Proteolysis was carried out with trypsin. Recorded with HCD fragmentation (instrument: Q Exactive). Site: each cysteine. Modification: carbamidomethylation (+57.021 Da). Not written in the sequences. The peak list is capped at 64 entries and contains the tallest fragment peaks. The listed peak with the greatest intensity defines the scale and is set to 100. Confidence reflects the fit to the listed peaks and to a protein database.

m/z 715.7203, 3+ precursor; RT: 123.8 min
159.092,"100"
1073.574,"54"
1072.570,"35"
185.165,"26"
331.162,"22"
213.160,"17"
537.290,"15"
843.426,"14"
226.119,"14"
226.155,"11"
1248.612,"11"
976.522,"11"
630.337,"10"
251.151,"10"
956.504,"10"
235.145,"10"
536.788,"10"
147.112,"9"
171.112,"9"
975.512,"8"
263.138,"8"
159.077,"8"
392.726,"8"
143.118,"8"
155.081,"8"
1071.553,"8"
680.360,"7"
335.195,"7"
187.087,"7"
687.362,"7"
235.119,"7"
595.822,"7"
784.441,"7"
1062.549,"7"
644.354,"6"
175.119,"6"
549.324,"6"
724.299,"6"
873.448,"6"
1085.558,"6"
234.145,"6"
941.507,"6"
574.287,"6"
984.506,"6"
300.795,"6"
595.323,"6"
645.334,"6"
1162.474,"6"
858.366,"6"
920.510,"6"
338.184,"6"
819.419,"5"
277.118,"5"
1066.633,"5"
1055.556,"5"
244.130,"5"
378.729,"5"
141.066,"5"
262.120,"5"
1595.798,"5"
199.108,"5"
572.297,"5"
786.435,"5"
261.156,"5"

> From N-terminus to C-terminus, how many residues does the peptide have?
It has 18 residues.

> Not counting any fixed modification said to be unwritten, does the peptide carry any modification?
No, none to report.

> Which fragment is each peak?
147.112 → y1 +K
234.145 → y2 +S
335.195 → y3 +T
549.324 → y5 +TL
680.360 → y6 +M
843.426 → y7 +Y
956.504 → y8 +I
1085.558 → y9 +E
1248.612 → y10 +Y
1595.798 → y13 +PHL
213.160 → b2 +IV
784.441 → b7
392.726 → b7++
595.323 → b10++ +LYE
159.092 → y3-H2O++
185.165 → a2
338.184 → internal IHS
595.822 → b10++ isotope

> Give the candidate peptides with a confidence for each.
IVIHSPHLYEIYMTLTSK
Assignment confidence: 0.99
Next best: none
Likely co-fragmented peptide: GEM[Oxidation]DKFPTFNFEDPKFEVLDKPQS (4+), giving y3 331.162, y6 687.362, b6 724.299, y7 786.435, y9 1062.549